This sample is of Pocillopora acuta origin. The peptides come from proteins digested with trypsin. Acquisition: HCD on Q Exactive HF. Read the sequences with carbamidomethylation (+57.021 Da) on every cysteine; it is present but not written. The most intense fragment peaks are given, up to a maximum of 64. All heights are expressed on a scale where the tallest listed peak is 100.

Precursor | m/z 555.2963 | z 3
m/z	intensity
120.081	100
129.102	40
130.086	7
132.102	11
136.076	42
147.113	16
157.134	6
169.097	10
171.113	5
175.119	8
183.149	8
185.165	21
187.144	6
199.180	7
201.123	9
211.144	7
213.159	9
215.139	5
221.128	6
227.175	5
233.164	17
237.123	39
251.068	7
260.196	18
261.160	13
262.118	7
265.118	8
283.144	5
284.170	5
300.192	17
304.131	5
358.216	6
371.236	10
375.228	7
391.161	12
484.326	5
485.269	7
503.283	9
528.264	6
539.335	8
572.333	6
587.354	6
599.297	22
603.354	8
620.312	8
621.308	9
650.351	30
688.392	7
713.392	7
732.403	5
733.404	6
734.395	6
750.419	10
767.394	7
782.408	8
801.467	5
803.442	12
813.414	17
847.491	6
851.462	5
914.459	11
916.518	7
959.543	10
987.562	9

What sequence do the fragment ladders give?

A neutral mass of 1662.867 Da follows from the precursor at m/z 555.2963 with charge 3+.

With water plus a proton (19.018) as the starting point, the y ladder from the C-terminus reads:
y1 147.113: +128.095 = K
y2 260.196: +113.083 = L/I
y3 375.228: +115.032 = D
y4 503.283: +128.055 = Q
y5 650.351: +147.068 = F
y6 813.414: +163.063 = Y
y7 914.459: +101.045 = T
From the final y ion to the whole peptide (MH+): 749.42 = an unresolved gap

b ions read from the N-terminal end; the starting point is a proton (1.007):
b2 265.118: +264.111 = a gap that may be T + Y (this step gives no order)
b? 603.354: +338.236 = an unresolved gap
b? 750.419: +147.065 = F
b? 851.462: +101.043 = T

That gives (264.111 Da)(338.236 Da)FTYFQDLK; these steps do not settle the rest. Read L as L or I.

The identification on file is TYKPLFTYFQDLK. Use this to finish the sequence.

TY accounts for the 264.111 gap (calc. 264.111).
KPL accounts for the 338.236 gap (calc. 338.232).
The peptide's calculated mass is 1662.866 Da.

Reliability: 0.99
Peak identities: immonium F (120.081), y1-H2O (129.102), y1-NH3 (130.086), immonium Y (136.076), y1 (147.113), internal PL-CO (183.149), internal PL (211.144), internal LF-CO (233.164), a2 (237.123), y2 (260.196), internal LF (261.160), b2 (265.118), y3 (375.228), internal FQD (391.161), y4-H2O (485.269), y4 (503.283), b5 (603.354), y5 (650.351), b6-H2O (732.403), b6 (750.419), y6 (813.414), b7 (851.462), y7 (914.459)